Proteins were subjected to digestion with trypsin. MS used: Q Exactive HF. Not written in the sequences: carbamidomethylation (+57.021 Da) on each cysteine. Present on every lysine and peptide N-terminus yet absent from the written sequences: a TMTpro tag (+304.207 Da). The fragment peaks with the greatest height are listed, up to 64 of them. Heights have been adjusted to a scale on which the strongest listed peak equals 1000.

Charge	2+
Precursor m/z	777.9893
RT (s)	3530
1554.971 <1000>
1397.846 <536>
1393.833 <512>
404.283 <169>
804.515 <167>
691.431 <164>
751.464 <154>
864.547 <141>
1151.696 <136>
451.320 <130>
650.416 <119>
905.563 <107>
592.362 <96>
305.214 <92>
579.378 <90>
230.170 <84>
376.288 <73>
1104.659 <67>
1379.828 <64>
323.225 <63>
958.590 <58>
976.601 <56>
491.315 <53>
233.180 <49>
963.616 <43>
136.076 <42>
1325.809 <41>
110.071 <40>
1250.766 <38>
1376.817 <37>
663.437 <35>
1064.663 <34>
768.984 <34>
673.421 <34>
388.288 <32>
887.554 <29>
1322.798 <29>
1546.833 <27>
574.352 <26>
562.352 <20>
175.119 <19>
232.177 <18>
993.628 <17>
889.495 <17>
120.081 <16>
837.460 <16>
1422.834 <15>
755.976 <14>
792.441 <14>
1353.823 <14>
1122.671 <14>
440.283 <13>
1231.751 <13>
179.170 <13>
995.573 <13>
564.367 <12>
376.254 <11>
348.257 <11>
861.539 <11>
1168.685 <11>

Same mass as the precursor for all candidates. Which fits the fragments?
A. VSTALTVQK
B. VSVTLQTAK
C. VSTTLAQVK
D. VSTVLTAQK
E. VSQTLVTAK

(D)

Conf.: 99%
Assigned peaks: 305.21: intact tag | 376.29: a1 | 404.28: b1 | 451.32: y1 | 491.32: b2 | 562.35: y2-17 | 564.37: a3 | 574.35: b3-18 | 579.38: y2 | 592.36: b3 | 650.42: y3 | 663.44: a4 | 673.42: b4-18 | 691.43: b4 | 751.46: y4 | 768.98: prec-18^2+ | 804.52: b5 | 864.55: y5 | 887.55: b6-18 | 905.56: b6 | 958.59: b7-18 | 963.62: y6 | 976.60: b7 | 1064.66: y7 | 1104.66: b8 | 1151.70: y8 | 1554.97: prec